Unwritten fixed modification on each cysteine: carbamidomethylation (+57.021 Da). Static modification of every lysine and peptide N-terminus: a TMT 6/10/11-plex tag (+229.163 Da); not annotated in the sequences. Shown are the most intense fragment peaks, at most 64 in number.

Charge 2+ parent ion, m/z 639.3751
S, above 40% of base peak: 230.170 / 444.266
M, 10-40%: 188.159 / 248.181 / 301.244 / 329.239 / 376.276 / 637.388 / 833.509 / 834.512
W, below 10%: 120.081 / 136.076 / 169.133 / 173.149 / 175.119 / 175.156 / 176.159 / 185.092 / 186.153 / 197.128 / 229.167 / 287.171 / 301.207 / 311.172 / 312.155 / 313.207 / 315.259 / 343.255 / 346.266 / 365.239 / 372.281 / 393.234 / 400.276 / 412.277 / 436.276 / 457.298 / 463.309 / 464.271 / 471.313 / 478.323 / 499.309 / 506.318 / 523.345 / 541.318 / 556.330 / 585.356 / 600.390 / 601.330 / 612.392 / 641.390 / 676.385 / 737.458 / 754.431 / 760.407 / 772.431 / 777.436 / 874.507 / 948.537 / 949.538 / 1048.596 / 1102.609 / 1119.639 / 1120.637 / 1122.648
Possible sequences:
- YIPSSLNVR (0.90)
Modified residues: only the fixed ones
Calculated monoisotopic mass: 1276.7342 Da
Share of listed intensity explained: 28%
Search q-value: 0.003
Protein match: Leucine-rich repeat transmembrane protein FLRT2 (Flrt2, D3ZTV3)
Residues: 327-335
Marked peaks: tag ion (230.17) | b1 (393.23) | y1 (175.12) | b2 (506.32) | y7 (772.43) | a1 (365.24) | imm. Y (136.08) | b3-H2O (585.36) | b5 (777.44) | a2 (478.32)

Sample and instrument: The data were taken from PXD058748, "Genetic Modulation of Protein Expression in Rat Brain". Biological source: Rattus norvegicus. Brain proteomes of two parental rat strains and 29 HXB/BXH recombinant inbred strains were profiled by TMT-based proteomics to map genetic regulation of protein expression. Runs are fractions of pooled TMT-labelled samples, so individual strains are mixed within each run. Sample conditions: material: whole brain. The proteins were cleaved with trypsin. For these measurements the instrument was Orbitrap Fusion and fragmentation was done by HCD.